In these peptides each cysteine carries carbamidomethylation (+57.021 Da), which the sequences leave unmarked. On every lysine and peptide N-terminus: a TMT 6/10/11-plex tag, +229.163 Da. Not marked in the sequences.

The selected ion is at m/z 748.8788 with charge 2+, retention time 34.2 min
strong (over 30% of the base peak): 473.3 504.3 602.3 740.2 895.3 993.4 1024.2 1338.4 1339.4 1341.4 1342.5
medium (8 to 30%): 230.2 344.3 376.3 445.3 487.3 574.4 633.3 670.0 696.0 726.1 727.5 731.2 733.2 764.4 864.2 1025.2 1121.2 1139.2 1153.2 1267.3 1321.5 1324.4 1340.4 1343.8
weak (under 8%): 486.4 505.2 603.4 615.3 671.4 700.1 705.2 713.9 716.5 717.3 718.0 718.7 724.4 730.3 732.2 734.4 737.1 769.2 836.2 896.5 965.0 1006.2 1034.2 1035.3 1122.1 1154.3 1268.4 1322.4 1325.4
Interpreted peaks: 344.3 b1, 376.3 y1, 445.3 a2, 473.3 b2, 486.4 y2-H2O, 487.3 y2-NH3, 504.3 y2, 505.2 y2 M+1, 574.4 a3, 602.3 b3, 603.4 b3 M+1, 615.3 y3-H2O, 633.3 y3, 705.2 a4, 733.2 b4, 740.2 p-H2O²⁺, 764.4 y4, 864.2 b5, 895.3 y5, 896.5 y5 M+1, 993.4 b6, 1024.2 y6, 1025.2 y6 M+1, 1153.2 y7, 1154.3 y7 M+1
Likeliest peptide: NEEMMEQK
Confidence in the match: 0.99
Other possibilities: n/a
Molecular formula: C56[13C]8H107N13[15N]2O21S2
Explained intensity: 54%
Bonds covered: 7 of 7
Protein: Guanylate-binding protein 2 (GBP2, P32456)
Position in protein: 511-518
Neutral mass: 1495.743 Da

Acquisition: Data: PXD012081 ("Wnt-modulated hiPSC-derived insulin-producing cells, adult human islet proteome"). organism=Homo sapiens. Conditions of this sample: run type: fraction series; material: hiPSC-derived pancreatic endocrine cells and adult pancreatic islets (mixed in TMT pool); extract: basic pH reversed-phase peptide fraction. Digestion enzyme: trypsin. The instrument was Orbitrap Fusion, and the fragmentation method was CID. The fragment scans are low resolution (about ±0.5 m/z).